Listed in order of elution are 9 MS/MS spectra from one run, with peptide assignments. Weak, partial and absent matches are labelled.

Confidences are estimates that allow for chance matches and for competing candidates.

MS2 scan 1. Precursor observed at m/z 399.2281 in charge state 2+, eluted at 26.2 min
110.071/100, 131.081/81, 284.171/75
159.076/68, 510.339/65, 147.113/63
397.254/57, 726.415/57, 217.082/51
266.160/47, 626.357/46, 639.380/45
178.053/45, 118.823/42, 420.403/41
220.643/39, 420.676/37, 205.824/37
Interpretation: ASELLHK 98%
Cleavages seen: 6 of 6; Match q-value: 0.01
Peak assignments: 110.07 imm H | 131.08 a2 | 284.17 y2 | 159.08 b2 | 510.34 y4 | 147.11 y1 | 397.25 y3 | 726.42 y6 | 217.08 int SE | 266.16 y2-H2O | 639.38 y5

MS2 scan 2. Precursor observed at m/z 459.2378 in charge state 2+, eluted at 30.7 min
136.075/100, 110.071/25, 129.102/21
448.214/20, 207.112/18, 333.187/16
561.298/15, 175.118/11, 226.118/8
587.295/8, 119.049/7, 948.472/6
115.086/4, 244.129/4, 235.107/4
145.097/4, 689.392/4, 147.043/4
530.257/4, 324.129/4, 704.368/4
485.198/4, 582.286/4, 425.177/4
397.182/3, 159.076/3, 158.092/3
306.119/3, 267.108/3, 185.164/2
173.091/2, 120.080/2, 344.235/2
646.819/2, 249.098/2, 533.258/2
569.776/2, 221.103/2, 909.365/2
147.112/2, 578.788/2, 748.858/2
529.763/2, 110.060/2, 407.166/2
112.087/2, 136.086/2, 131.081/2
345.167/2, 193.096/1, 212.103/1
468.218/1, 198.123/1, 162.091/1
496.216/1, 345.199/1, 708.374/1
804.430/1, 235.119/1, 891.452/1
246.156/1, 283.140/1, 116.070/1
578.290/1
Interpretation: no reliable match
A peptide near this m/z would explain some peaks: YATGEHPQGSDKLDSAR, charge 4, m/z 458.72; its peaks: 175.12 y1 | 235.11 b2 | 246.16 y2 | 333.19 y3 | 448.21 y4 | 561.30 y5 | 689.39 y6 | 891.45 y8 | 948.47 y9

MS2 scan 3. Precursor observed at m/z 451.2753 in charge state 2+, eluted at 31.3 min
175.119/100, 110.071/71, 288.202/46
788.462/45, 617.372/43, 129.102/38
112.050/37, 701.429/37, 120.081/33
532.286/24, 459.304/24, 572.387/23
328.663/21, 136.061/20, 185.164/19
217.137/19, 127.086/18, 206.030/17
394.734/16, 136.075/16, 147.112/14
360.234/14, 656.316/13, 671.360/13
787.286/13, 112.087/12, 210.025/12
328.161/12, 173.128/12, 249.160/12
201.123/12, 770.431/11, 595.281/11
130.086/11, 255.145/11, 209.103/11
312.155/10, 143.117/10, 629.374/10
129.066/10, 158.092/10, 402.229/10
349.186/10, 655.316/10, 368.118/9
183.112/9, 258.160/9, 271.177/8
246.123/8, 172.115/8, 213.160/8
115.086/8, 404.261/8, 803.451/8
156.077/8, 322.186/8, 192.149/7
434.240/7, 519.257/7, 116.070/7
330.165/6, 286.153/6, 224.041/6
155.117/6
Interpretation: LSELVGKR 95%
Cleavages seen: 6 of 7; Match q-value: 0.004
Peak assignments: 175.12 y1 | 788.46 y7 | 701.43 y6 | 459.30 y4 | 572.39 y5 | 394.73 y7++ | 360.23 y3 | 112.09 imm R-NH3 | 173.13 a2 | 201.12 b2 | 312.16 b3-H2O | 158.09 y1-NH3 | 183.11 b2-H2O | 330.17 b3

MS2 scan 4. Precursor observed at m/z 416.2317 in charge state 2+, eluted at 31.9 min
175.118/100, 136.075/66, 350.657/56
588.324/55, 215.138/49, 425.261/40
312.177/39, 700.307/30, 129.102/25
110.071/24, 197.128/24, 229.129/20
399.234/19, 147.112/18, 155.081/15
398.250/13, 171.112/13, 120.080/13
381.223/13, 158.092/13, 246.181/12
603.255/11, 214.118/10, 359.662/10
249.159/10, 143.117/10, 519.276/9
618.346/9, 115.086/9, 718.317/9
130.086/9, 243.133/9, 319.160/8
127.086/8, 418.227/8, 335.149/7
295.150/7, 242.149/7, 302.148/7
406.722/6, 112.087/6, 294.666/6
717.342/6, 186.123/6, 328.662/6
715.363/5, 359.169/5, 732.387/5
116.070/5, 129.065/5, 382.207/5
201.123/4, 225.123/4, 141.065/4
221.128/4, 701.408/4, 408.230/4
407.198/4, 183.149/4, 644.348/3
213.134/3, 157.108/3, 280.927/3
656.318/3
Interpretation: VNVTVGDK 90%
Cleavages seen: 6 of 7; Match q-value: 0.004
Peak assignments: 129.10 y1-H2O | 147.11 y1 | 214.12 b2 | 519.28 y5 | 618.35 y6 | 130.09 y1-NH3 | 319.16 y3 | 418.23 y4 | 186.12 a2 | 715.36 y7-NH3 | 732.39 y7

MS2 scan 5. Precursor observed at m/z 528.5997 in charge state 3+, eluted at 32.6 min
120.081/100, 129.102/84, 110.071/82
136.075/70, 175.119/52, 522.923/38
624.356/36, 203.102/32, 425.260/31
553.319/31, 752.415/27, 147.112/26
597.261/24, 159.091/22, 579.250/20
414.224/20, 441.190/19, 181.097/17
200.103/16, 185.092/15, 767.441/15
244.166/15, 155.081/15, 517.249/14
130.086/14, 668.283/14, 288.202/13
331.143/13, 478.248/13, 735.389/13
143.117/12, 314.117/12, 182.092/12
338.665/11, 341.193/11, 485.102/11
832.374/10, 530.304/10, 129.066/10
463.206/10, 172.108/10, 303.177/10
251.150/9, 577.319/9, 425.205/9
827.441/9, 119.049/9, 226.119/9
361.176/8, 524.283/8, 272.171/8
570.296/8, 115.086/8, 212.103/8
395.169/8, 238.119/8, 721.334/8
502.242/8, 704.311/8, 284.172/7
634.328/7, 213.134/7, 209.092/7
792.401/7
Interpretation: not identified

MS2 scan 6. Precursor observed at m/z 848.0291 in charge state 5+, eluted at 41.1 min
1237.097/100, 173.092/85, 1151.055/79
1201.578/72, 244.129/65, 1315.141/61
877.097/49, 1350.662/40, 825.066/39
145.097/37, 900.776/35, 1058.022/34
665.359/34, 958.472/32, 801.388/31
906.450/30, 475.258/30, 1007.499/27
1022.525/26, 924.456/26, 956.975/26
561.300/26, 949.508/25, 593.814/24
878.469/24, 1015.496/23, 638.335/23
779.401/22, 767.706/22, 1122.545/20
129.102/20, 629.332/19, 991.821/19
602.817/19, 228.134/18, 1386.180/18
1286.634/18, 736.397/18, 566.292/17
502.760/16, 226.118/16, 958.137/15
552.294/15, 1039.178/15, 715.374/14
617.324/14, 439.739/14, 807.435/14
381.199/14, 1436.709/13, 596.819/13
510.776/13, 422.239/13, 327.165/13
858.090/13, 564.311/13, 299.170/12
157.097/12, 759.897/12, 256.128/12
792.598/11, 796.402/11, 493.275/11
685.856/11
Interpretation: unknown

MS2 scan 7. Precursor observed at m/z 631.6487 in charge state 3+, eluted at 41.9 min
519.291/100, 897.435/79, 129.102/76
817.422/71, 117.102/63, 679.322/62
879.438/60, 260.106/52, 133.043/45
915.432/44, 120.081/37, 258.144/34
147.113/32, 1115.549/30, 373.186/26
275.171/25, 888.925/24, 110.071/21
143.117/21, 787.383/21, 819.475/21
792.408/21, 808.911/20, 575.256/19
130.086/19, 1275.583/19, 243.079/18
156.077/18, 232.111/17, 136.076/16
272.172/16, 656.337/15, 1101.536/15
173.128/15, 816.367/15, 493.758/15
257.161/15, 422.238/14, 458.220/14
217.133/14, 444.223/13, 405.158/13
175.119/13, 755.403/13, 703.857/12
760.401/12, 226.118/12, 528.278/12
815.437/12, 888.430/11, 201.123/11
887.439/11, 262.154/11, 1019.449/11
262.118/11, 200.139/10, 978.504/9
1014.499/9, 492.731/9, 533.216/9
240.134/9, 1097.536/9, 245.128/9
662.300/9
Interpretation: QMIEEGRKELMEMIR 55%; or PC[Carbamidomethyl]LALSLC[Carbamidomethyl]NSQNLFQK 20%
Different peptides fit this precursor.
Peak assignments (first sequence): 817.42 y13++ | 679.32 y5 | 260.11 b2 | 373.19 b3 | 792.41 y6 | 808.91 y13-NH3++ | 243.08 b2-NH3 | 232.11 a2 | 1101.54 b9 | 175.12 y1 | 662.30 y5-NH3

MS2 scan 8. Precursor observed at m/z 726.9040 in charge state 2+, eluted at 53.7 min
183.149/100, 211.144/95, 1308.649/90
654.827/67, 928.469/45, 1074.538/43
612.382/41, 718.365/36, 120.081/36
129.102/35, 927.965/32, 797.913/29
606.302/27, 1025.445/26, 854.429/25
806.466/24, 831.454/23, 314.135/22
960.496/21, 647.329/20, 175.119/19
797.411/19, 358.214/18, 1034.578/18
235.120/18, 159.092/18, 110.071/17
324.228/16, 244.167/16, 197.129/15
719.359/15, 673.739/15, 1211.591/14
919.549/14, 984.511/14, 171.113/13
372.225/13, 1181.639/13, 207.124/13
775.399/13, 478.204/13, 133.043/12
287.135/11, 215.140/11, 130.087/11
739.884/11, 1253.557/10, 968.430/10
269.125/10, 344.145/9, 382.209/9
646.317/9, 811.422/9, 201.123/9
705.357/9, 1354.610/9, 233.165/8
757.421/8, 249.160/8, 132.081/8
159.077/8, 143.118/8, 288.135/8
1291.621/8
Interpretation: ASLFDLGHPLLNR 85%
Cleavages seen: 7 of 12; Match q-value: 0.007
Peak assignments: 612.38 y5 | 120.08 imm F | 806.47 y7 | 175.12 y1 | 1034.58 y9 | 110.07 imm H | 244.17 a3 | 919.55 y8 | 1181.64 y10 | 159.08 b2

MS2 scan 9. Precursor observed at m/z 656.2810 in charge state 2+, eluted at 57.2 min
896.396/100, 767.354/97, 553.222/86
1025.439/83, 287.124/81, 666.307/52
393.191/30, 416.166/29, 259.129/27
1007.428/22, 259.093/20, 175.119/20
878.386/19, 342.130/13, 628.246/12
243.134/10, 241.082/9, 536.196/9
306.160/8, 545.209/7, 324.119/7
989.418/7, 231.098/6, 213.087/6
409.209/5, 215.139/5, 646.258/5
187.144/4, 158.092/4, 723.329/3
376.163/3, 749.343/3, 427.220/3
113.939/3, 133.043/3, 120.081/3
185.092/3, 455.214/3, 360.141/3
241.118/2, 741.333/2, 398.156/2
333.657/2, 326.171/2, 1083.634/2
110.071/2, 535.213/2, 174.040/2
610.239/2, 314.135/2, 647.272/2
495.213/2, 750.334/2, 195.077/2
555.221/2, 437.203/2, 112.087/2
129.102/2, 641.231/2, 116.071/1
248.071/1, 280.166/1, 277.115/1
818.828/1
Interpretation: no reliable match

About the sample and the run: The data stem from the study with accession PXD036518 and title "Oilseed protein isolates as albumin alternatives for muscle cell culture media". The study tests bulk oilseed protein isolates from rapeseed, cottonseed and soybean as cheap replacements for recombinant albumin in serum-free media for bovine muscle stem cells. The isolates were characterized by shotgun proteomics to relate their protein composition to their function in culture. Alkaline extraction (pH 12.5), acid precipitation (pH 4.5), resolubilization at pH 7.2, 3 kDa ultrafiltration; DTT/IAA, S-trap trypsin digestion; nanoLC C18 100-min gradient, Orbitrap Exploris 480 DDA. Recorded for this sample: organism: Brassica napus; material: rapeseed protein isolate; extract: alkaline extraction, acid precipitation, soluble at pH 7.2, ultrafiltration 3 kDa. Proteolysis was carried out with trypsin. Fragmentation: HCD; instrument: Orbitrap Exploris 480.